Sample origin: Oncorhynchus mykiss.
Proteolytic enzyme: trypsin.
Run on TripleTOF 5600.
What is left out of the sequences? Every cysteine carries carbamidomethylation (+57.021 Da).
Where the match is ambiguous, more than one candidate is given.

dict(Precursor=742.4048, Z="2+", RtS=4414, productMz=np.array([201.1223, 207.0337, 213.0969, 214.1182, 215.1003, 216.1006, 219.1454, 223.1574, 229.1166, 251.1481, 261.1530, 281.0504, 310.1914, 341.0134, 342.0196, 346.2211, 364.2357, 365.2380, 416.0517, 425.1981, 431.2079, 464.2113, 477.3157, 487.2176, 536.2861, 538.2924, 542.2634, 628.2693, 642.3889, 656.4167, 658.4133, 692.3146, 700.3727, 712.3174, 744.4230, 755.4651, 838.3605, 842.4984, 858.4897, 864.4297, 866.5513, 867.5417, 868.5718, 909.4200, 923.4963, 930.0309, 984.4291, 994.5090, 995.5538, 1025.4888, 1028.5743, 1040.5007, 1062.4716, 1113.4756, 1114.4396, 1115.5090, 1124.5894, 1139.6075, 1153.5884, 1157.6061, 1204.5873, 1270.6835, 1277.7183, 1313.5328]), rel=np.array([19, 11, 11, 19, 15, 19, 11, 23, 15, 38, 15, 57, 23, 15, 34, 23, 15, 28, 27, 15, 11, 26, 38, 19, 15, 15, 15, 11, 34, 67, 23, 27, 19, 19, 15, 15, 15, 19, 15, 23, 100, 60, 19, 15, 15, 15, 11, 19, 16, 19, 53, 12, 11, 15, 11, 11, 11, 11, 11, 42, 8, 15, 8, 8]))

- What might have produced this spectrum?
  - NVLEWSLPVIDAK	highly likely, 90%

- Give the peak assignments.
  1028.57: y9; 1157.61: y10; 642.39: y6; 201.12: y2-17; 842.50: y8; 214.12: b2; 1270.68: y11; 755.47: y7; 1139.61: y10-18

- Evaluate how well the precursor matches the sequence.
  The m/z calculates to 742.4114, so the error is -8.9 ppm.

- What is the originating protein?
  Coatomer subunit delta (GSONMT00079502001, A0A060W3Z6), residues 477 to 489 (not unique: other genes encoding it, 7).

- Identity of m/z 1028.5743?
  That peak, m/z 1028.5743, is y9: the last 9 residues (WSLPVIDAK), charge 1+.

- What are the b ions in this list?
  b2.